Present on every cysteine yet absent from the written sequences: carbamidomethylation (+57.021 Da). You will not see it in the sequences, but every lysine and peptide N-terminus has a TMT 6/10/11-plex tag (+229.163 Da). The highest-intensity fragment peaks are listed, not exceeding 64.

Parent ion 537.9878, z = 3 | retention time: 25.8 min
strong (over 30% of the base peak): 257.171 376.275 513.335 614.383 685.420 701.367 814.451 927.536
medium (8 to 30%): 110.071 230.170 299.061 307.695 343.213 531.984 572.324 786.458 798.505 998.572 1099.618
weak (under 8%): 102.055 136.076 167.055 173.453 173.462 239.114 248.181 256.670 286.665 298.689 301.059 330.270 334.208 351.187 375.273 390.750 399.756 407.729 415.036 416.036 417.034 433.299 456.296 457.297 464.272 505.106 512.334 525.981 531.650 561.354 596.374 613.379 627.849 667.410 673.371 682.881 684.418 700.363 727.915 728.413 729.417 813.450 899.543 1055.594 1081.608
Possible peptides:
1. NLDELLATHK (very strong)
Calculated mass: 1610.9398 Da; Matched intensity: 85%; Backbone bonds with an ion: 8 of 9; Protein: Tektin-like protein 1 (TEKTL1, Q8IYK2); Position in protein: 432-441; Neutral mass: 1610.942 Da
Assigned peaks: {"376.28": "y1", "513.34": "y2", "257.17": "y2++", "614.38": "y3", "307.70": "y3++", "685.42": "y4", "343.21": "y4++", "798.51": "y5", "399.76": "y5++", "456.30": "y6++", "457.30": "b2", "572.32": "b3", "701.37": "b4", "814.45": "b5", "927.54": "b6", "998.57": "b7", "1099.62": "b8", "596.37": "y3-H2O", "298.69": "y3-H2O++", "667.41": "y4-H2O", "334.21": "y4-H2O++", "390.75": "y5-H2O++", "1081.61": "b8-H2O", "673.37": "a4", "786.46": "a5", "899.54": "a6", "531.98": "p-H2O+++", "239.11": "int(TH)", "102.06": "imm E", "110.07": "imm H", "230.17": "intact tag"}

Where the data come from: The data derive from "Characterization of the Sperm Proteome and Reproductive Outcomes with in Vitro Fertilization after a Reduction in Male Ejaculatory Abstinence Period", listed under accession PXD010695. Biological source: Homo sapiens. Conditions of this sample: material: sperm from semen; clinical group: normal. Proteins were subjected to digestion with trypsin. These are HCD spectra acquired on Orbitrap Fusion.